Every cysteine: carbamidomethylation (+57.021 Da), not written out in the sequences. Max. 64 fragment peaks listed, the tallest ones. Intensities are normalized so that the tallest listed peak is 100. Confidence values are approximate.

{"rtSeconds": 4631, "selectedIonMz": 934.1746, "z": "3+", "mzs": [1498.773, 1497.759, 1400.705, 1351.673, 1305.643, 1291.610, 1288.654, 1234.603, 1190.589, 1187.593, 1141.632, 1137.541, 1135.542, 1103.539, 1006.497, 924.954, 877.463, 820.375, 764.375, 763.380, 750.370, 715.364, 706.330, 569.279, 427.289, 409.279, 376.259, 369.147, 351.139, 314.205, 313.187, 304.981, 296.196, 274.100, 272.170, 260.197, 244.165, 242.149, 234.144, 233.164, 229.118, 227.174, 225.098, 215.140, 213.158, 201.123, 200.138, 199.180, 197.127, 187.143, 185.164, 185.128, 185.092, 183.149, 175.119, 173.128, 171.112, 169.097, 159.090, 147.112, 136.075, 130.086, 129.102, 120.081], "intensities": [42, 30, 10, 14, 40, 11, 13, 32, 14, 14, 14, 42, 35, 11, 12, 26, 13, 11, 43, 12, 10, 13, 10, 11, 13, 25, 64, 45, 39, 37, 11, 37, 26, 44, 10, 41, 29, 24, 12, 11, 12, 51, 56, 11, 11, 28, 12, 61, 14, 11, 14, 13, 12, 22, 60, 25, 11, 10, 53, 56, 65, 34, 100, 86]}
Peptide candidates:
1) IISLLSGKEEAIQLAVEELHQQHSK (99%)
Chemical formula: C123H206N34O40
Theoretical neutral mass: 2799.5131 Da
Mass error: -4.0 ppm
Share of listed intensity explained: 35%
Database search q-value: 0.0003
Neutral mass: 2799.502 Da
Fragment ions: 129.10 y1-H2O+, 130.09 y1-NH3+, 147.11 y1+, 199.18 a2+, 227.17 b2+, 234.14 y2+, 296.20 b3-H2O+, 313.19 internal AIQ, 314.21 b3+, 409.28 b4-H2O+, 427.29 b4+, 764.38 y6+, 877.46 y7+, 1006.50 y8+, 1135.54 y9+, 1141.63 b11+, 1234.60 y10+, 1305.64 y11+

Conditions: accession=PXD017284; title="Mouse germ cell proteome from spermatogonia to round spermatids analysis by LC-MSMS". The biological source of the sample is Mus musculus. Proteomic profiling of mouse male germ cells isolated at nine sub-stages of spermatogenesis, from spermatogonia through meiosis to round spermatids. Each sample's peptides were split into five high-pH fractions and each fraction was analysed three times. Experimental condition: material: male germ cells; fraction: fraction 4. enzyme=trypsin. The instrument was Q Exactive HF, and the fragmentation method was HCD.